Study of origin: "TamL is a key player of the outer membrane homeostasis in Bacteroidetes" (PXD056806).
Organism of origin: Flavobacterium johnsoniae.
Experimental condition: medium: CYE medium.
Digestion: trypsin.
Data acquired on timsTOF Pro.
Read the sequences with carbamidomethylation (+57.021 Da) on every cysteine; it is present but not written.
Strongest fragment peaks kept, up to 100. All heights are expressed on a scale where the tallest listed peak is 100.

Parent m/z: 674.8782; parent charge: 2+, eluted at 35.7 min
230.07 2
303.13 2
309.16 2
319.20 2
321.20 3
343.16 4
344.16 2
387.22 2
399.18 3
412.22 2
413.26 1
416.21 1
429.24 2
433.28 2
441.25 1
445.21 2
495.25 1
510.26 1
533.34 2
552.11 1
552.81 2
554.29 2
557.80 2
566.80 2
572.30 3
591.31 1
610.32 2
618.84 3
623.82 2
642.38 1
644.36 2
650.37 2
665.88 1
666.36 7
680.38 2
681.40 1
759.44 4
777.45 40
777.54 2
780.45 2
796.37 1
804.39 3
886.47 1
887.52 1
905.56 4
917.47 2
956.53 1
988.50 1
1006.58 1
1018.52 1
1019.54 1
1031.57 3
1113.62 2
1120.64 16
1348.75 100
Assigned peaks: {"319.20": "y3", "533.34": "y5", "777.45": "y7", "905.56": "y8", "1006.58": "y9", "1120.64": "y10", "343.16": "b3", "572.30": "b5", "917.47": "b8", "759.44": "y7-H2O", "887.52": "y8-H2O", "554.29": "b5-H2O", "557.80": "b10-NH3²⁺", "665.88": "parent-H2O²⁺", "666.36": "parent-NH3²⁺", "1348.75": "parent", "387.22": "int. TLTA"}
Call: IDNTKPFTLTAK 50%; IDNTKPFTITAK 50%
I/L variants: identical fragment masses.
Observed mass: 1347.742 Da